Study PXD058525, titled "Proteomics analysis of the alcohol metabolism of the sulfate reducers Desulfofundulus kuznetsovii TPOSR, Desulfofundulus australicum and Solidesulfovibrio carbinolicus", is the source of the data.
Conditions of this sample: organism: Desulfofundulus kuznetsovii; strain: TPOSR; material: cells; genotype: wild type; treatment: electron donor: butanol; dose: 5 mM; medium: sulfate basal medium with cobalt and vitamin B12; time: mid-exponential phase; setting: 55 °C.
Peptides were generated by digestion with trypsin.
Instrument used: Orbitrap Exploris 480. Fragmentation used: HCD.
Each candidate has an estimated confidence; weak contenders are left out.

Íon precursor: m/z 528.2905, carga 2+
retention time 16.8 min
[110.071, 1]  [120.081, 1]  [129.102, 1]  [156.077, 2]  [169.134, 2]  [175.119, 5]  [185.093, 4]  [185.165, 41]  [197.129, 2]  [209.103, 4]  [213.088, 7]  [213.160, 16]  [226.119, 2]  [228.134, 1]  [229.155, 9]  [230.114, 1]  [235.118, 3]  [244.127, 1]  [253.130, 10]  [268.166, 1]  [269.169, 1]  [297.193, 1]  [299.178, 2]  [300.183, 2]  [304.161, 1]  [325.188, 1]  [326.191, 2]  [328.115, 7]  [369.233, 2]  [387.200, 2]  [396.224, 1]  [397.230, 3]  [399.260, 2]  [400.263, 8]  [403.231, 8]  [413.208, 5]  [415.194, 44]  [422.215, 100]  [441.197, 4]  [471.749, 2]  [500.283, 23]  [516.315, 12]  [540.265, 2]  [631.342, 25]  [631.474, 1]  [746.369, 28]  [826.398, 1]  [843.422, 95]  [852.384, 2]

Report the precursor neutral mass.
1054.566 Da, obtained as 2 × (m/z − 1.00728).

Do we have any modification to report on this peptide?
No.

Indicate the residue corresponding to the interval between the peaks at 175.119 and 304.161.
The two peaks differ by 129.042; this matches glutamate (E), residue mass 129.043.

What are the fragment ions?
175.119 (y1), 304.161 (y2), 403.231 (y3), 516.315 (y4), 631.342 (y5), 746.369 (y6), 843.422 (y7), 422.215 (y7²⁺), 471.749 (y8²⁺), 213.160 (b2), 540.265 (b5), 826.398 (y7-NH3), 413.208 (y7-H2O²⁺), 185.165 (a2), 169.134 (internal VP-CO), 185.093 (internal PD-CO), 197.129 (internal VP), 213.088 (internal PD), 328.115 (internal PDD), 441.197 (internal PDDI)

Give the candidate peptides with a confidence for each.
IVPDDIVER (firm)

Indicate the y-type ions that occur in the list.
y1, y2, y3, y4, y5, y6, y7 and y8.

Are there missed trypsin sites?
It has none.

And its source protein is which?
Methylenetetrahydrofolate reductase (SAMN02745218_02317, A0A1M5BV23, Desulfofundulus australicus), residues 241 to 249; number of other genes with the same peptide: 1.

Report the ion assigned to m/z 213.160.
m/z 213.160 is assigned as b2, that is, the first 2 residues (IV), charge 1+.